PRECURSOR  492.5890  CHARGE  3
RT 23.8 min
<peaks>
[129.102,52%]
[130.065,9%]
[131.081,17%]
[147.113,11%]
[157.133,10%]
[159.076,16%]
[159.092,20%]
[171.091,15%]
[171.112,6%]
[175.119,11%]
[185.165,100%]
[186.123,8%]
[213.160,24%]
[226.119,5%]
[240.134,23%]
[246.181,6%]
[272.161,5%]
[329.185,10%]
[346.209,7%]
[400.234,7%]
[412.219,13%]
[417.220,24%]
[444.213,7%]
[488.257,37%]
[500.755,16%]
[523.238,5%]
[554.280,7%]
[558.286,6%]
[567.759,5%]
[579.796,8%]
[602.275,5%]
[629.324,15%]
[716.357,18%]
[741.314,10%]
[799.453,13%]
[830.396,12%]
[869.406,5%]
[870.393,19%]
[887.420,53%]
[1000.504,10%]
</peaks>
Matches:
  (+42.01)-MPEAVFIGIDVSR [45%]
  HLRHSGERVDNR [10%]
The evidence is split between these peptides.
Peaks accounted for, taking the likeliest candidate:
<peaks>
[129.102,52%] "?"
[130.065,9%] "?"
[131.081,17%] "?"
[147.113,11%] "?"
[157.133,10%] "?"
[159.076,16%] "?"
[159.092,20%] "?"
[171.091,15%] "?"
[171.112,6%] "?"
[175.119,11%] "y1"
[185.165,100%] "?"
[186.123,8%] "?"
[213.160,24%] "?"
[226.119,5%] "?"
[240.134,23%] "?"
[246.181,6%] "?"
[272.161,5%] "?"
[329.185,10%] "?"
[346.209,7%] "?"
[400.234,7%] "?"
[412.219,13%] "?"
[417.220,24%] "?"
[444.213,7%] "?"
[488.257,37%] "?"
[500.755,16%] "?"
[523.238,5%] "?"
[554.280,7%] "?"
[558.286,6%] "?"
[567.759,5%] "?"
[579.796,8%] "?"
[602.275,5%] "?"
[629.324,15%] "y6-NH3"
[716.357,18%] "?"
[741.314,10%] "?"
[799.453,13%] "?"
[830.396,12%] "b7"
[869.406,5%] "b8-H2O"
[870.393,19%] "?"
[887.420,53%] "b8"
[1000.504,10%] "b9"
</peaks>

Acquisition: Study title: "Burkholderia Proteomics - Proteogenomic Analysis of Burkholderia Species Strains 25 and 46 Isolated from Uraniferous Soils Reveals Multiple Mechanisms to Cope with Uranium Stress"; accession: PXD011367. This one is from Burkholderia sp. H5.7(2011). Experimental condition: strain: SRS-46; genome: SAMN08567954; material: cells; treatment: uranyl nitrate; dose: 1000 µM uranium; time: 1 day; medium: 4 M medium with 0.04% yeast extract. Proteins were cut into peptides with trypsin. The instrument used was Q Exactive.